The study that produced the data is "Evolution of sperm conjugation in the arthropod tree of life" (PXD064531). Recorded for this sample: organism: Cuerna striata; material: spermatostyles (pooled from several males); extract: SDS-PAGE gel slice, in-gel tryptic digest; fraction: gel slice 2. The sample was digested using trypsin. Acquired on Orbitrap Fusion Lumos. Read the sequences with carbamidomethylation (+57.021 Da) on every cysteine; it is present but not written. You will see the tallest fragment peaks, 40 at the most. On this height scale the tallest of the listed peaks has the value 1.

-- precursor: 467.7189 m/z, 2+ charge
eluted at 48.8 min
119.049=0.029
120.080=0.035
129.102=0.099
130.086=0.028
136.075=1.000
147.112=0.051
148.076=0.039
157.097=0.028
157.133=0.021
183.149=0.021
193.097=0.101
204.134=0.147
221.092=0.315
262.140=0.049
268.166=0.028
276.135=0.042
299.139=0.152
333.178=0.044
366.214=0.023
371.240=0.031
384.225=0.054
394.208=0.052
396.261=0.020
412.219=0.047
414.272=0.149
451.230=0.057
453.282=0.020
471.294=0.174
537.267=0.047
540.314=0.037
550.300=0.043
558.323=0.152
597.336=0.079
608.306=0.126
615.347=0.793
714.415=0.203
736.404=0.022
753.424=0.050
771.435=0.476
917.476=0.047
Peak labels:
- 147.112: y1
- 262.140: y2
- 333.178: y3
- 537.267: y5
- 608.306: y6
- 129.102: y1-H2O
- 130.086: y1-NH3
- 299.139: a2
- 276.135: internal AGF
- 120.080: imm(F)
- 136.075: imm(Y)
Peptide candidates:
  YYAGFADK, 99%
Chemical formula: C45H59N9O13 | Explained intensity: 34% | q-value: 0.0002 | Residues whose order the peaks leave open: G4-F5